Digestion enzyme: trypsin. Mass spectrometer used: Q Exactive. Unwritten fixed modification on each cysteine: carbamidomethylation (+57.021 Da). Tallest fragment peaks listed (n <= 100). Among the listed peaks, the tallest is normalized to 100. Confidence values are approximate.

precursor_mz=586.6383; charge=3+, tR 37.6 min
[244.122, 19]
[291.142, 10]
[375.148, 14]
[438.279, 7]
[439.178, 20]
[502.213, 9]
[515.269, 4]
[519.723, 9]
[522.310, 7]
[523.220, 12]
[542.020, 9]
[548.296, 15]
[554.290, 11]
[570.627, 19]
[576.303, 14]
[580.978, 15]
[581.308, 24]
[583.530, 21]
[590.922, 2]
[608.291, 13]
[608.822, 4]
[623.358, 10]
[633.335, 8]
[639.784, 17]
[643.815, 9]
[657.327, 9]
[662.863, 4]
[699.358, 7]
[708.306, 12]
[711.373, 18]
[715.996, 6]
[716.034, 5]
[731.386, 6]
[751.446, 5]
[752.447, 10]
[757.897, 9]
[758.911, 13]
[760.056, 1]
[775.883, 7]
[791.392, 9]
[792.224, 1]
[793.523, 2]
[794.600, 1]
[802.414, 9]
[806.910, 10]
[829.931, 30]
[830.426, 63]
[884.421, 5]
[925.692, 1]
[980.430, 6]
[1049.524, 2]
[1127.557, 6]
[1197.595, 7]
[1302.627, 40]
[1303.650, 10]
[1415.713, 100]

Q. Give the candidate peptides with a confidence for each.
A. VGSVLSADDYKTFLSR
Estimated confidence: near certain, 99%
Not ruled out: none found

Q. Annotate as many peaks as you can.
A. [(438.28, "b(5)-H2O"), (515.27, "y(8)^2"), (522.31, "y(4)"), (623.36, "y(5)"), (699.36, "y(12)-H2O^2"), (711.37, "b(8)-H2O"), (751.45, "y(6)"), (757.90, "y(13)^2"), (829.93, "y(15)^2"), (1127.56, "y(9)-NH3"), (1197.60, "y(10)-H2O"), (1302.63, "y(11)"), (1415.71, "y(12)")]

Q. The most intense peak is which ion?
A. m/z 1415.713 is assigned as y(12), that is, the last 12 residues (LSADDYKTFLSR), charge 1+.

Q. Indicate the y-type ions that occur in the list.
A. y4, y5, y6, y8, y11, y12, y13 and y15.